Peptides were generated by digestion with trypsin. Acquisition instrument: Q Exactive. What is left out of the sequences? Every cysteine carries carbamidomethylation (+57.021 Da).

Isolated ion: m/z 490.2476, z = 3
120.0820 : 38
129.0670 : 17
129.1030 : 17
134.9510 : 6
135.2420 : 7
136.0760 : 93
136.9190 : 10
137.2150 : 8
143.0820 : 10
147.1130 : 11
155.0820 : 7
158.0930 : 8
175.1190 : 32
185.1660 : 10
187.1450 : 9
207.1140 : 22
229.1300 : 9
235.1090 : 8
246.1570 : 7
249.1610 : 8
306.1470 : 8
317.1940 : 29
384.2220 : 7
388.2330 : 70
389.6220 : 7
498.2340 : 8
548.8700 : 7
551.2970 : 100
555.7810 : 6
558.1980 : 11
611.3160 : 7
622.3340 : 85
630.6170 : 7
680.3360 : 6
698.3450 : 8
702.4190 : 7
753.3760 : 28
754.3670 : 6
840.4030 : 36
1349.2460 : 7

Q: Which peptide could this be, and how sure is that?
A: AGAGSATLSMAYAAAR (confidence 0.99)

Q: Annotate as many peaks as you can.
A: 129.0670 (b2) | 136.0760 (Imm-Y) | 143.0820 (int AA) | 158.0930 (y1-NH3) | 175.1190 (y1) | 207.1140 (int AY-CO) | 229.1300 (y2-NH3) | 235.1090 (int AY) | 246.1570 (y2) | 306.1470 (int AYA) | 317.1940 (y3) | 388.2330 (y4) | 498.2340 (b7-H2O) | 551.2970 (y5) | 611.3160 (b8-H2O) | 622.3340 (y6) | 698.3450 (b9-H2O) | 753.3760 (y7) | 840.4030 (y8)

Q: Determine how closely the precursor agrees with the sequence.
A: Referenced to the computed m/z of 490.2453, the error is +4.7 ppm.

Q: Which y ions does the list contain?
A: y1, y2, y3, y4, y5, y6, y7 and y8.

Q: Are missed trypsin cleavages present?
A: Missed cleavages: none.